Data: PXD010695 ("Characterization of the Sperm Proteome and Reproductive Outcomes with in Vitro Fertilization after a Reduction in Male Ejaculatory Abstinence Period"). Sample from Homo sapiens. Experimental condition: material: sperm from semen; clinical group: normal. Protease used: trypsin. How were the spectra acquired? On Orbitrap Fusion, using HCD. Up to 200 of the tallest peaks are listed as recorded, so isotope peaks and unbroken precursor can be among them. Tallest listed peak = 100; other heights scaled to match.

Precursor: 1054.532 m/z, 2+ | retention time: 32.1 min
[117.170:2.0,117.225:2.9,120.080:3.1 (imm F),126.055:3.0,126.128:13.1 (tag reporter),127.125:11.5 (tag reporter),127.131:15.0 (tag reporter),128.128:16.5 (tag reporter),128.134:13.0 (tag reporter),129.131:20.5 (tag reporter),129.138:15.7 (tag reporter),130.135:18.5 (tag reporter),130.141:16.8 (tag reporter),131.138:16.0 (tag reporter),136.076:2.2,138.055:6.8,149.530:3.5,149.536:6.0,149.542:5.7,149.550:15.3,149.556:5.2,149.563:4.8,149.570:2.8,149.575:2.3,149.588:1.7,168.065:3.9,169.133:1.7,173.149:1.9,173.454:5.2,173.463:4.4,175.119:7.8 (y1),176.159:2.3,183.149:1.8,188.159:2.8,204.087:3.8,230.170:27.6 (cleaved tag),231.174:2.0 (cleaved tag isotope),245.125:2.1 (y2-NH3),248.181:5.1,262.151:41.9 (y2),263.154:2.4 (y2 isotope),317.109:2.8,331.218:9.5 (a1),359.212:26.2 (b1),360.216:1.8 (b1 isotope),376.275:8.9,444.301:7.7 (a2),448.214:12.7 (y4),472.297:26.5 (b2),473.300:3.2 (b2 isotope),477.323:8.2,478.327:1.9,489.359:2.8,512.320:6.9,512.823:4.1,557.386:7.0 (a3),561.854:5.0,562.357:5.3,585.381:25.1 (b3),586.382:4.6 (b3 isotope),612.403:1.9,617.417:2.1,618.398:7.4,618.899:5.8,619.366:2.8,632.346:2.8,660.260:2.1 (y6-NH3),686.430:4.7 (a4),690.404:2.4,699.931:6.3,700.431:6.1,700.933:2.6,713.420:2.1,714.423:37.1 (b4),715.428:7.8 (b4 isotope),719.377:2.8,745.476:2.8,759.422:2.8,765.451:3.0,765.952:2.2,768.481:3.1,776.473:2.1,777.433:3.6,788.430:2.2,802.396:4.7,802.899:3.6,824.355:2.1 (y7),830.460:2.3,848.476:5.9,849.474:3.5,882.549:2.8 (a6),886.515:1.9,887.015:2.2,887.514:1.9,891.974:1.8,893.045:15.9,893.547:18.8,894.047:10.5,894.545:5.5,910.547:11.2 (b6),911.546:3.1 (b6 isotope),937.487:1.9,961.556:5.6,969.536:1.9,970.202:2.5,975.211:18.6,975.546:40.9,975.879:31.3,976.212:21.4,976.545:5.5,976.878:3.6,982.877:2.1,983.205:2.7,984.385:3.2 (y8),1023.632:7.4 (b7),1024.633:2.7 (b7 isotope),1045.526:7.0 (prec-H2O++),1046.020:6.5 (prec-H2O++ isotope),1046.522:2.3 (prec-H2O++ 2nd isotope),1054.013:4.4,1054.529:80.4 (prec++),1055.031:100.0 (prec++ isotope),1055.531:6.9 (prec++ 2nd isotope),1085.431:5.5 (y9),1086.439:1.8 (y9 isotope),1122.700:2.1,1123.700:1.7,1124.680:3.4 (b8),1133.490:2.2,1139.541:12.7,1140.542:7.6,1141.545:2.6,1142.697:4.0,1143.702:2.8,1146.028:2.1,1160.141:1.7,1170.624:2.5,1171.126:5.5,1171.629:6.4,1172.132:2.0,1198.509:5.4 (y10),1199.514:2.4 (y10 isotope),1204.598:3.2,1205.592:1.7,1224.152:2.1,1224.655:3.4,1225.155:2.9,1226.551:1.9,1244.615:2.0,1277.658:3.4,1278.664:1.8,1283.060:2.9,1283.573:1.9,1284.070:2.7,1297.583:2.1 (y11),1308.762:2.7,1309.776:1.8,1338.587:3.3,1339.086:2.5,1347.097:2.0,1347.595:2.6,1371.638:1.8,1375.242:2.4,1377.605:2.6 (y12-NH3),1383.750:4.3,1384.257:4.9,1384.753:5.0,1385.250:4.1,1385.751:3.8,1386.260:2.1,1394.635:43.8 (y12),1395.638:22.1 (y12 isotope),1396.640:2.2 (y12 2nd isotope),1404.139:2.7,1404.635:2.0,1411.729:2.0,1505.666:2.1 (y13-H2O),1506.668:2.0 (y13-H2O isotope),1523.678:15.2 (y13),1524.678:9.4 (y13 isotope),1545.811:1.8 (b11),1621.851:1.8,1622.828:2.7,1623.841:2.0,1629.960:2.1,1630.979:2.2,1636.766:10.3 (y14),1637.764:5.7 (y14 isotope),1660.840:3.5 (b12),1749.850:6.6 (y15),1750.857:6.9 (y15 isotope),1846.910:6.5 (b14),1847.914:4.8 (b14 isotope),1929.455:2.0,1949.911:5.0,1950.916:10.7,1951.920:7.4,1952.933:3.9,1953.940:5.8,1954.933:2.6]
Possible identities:
#1 [TMT6plex]-ELIEPVLTC[Carbamidomethyl]FNDADSR | 99%
Formula: C88[13C]4H147N22[15N]O31S; Intensity explained: 57%; Cleavages seen: 13 of 15; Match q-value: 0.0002; From protein: Protein VAC14 homolog (VAC14, Q08AM6); Stretches of unproven order: F10-N11, A13-D14